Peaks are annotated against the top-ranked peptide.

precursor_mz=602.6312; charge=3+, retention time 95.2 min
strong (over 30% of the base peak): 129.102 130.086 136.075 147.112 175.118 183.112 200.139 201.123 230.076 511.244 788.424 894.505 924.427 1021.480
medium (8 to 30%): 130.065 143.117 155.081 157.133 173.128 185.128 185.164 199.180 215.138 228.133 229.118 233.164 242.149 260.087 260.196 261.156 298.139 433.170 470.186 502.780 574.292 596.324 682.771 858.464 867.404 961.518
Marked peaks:
  136.08 imm(Y)
  129.10 y1-H2O
  147.11 y1
  1021.48 y9
  511.24 y9²⁺
  924.43 y8
  201.12 a2
  130.09 y1-NH3
  260.09 SDG internal
  260.20 y2
  867.40 y7
  298.14 b3-H2O
  470.19 b5-H2O
  433.17 PGYD internal
  229.12 b2
Suggested sequence: EVSDGIIAPGYDEEALK
Probability correct: 0.90
Alternative assignments: none close
Molecular formula: C79H124N18O30
Precursor error: -0.7 ppm
Backbone bonds with an ion: 6 of 16
Protein match: Bifunctional purine biosynthesis protein ATIC (ATIC, A0A671X2J0)
Protein positions: 345-361
Residues the ladder does not order: E1-V2, S3-A8, Y11-A15

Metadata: The biological material was derived from Sparus aurata. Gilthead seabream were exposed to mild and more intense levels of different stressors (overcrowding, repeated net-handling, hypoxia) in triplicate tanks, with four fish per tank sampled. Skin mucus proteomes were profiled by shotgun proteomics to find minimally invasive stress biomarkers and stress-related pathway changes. Experimental condition: material: skin mucus; treatment: hypoxia. For digestion, trypsin was used. The peptides were measured on Q Exactive.